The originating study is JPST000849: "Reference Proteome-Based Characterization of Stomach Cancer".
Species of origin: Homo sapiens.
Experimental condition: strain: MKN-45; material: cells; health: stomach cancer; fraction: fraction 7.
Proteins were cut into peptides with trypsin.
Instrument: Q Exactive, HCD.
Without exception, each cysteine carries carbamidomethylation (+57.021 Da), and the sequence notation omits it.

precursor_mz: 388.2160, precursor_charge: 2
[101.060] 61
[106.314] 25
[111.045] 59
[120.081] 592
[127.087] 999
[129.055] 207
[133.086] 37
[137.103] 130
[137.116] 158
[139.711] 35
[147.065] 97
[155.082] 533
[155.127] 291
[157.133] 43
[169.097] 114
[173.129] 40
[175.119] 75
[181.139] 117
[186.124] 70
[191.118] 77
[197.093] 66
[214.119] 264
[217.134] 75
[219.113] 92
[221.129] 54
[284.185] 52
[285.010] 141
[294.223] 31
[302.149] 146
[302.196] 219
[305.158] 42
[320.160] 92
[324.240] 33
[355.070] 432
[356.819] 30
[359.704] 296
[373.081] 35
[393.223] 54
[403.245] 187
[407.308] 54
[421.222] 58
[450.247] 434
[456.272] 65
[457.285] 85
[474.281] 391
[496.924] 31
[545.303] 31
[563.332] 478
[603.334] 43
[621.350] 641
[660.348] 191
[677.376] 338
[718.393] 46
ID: GPFATFK[Label:13C(6)15N(2)]
Conf.: 99%
Modifications: a heavy SILAC label on K7
Calculated monoisotopic mass: 774.4156 Da
Matched intensity: 54%
Backbone bonds with an ion: 6 of 6
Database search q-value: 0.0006
Observed mass: 774.417 Da
Fragment assignments: 120.081: Imm-F, 127.087: a2, 137.116: y1-H2O, 155.082: b2, 155.127: y1, 191.118: int. FA-CO, 219.113: int. FA, 284.185: y2-H2O, 302.149: b3, 302.196: y2, 320.160: int. FAT, 359.704: y6^2+, 403.245: y3, 456.272: y4-H2O, 474.281: y4, 603.334: y5-H2O, 621.350: y5